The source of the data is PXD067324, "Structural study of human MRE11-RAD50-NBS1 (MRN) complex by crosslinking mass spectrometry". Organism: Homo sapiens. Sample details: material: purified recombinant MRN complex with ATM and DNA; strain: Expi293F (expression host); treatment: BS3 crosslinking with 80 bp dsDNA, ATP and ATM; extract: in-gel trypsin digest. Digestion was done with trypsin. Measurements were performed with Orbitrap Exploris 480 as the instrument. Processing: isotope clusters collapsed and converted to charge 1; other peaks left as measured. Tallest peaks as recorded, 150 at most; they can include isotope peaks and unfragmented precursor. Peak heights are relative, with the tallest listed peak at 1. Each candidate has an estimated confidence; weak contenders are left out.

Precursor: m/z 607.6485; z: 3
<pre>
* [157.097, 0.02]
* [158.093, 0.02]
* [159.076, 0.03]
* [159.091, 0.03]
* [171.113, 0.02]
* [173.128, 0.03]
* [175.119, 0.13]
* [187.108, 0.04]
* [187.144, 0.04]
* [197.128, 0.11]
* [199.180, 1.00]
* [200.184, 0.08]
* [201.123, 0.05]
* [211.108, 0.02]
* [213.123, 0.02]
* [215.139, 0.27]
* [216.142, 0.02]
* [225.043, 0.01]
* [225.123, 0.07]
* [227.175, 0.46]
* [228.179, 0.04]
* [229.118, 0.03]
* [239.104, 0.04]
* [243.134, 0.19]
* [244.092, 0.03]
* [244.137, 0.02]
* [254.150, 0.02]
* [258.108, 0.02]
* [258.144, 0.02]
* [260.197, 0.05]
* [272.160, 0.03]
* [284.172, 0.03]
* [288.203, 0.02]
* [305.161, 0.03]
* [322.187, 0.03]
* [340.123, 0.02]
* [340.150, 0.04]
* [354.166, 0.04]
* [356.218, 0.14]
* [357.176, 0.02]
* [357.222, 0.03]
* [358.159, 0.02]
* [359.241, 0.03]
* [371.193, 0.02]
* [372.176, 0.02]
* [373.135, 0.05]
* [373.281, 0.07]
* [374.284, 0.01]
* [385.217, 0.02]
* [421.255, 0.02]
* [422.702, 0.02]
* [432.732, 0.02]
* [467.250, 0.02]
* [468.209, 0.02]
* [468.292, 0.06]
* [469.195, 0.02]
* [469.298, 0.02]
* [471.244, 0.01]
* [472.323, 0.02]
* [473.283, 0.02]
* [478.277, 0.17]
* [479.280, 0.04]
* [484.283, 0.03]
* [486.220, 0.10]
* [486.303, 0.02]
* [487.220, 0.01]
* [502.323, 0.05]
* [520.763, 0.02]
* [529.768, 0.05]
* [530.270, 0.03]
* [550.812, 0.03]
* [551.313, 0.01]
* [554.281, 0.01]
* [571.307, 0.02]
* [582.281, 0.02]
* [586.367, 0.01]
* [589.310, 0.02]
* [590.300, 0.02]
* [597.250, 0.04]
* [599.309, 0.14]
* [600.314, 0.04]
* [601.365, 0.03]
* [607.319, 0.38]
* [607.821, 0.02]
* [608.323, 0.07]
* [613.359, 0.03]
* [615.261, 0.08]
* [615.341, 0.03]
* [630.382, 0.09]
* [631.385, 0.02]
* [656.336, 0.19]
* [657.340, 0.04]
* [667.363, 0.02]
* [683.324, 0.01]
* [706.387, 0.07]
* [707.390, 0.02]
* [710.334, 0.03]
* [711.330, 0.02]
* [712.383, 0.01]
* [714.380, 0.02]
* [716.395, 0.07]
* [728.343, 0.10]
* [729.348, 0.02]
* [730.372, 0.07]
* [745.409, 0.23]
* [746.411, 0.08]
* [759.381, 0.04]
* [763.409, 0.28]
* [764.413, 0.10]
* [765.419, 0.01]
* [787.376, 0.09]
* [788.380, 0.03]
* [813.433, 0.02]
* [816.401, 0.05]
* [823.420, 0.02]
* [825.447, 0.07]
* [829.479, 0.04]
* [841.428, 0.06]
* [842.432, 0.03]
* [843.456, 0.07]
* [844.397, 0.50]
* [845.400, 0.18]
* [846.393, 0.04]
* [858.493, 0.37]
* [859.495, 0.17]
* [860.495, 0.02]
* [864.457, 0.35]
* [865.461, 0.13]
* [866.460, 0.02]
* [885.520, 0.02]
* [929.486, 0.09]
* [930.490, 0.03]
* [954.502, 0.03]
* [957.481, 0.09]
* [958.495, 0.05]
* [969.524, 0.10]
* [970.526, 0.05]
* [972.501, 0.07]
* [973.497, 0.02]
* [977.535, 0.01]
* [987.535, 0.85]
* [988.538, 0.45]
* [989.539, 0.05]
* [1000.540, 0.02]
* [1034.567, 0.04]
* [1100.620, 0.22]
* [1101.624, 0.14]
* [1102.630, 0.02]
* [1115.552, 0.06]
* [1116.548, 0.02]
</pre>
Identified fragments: 175.119 (y1) | 322.187 (y2) | 421.255 (y3) | 478.277 (y4) | 706.387 (y6) | 763.409 (y7) | 864.457 (y8) | 432.732 (y8++) | 977.535 (y9) | 1034.567 (y10) | 385.217 (b3) | 484.283 (b4) | 599.309 (b5) | 656.336 (b6) | 787.376 (b7) | 844.397 (b8) | 422.702 (b8++) | 957.481 (b9) | 529.768 (b10++) | 1115.552 (b11) | 158.093 (y1-NH3) | 305.161 (y2-NH3) | 589.310 (y5-H2O) | 520.763 (b10-H2O++) | 759.381 (a7) | 816.401 (a8) | 929.486 (a9) | 254.150 (int GIT-H2O) | 258.144 (int TGV) | 272.160 (int GIT) | 479.280 (y4 iso1) | 530.270 (b10++ iso1) | 600.314 (b5 iso1) | 657.340 (b6 iso1) | 707.390 (y6 iso1) | 764.413 (y7 iso1) | 765.419 (y7 iso2) | 788.380 (b7 iso1) | 845.400 (b8 iso1) | 865.461 (y8 iso1) | 866.460 (y8 iso2) | 930.490 (a9 iso1) | 1116.548 (b11 iso1)
Assignment: RDIVDGMGITGVEGVFR
ID confidence: 0.99
Lower-ranked matches: none
Calculated mass: 1819.9251 Da; Error: -0.8 ppm; Explained intensity: 29%; Bonds covered: 13 of 16; Species: Homo sapiens; Observed mass: 1819.924 Da; Cleavage: one end was not made by the enzyme; Order taken from the database: R1-I3, V12-E13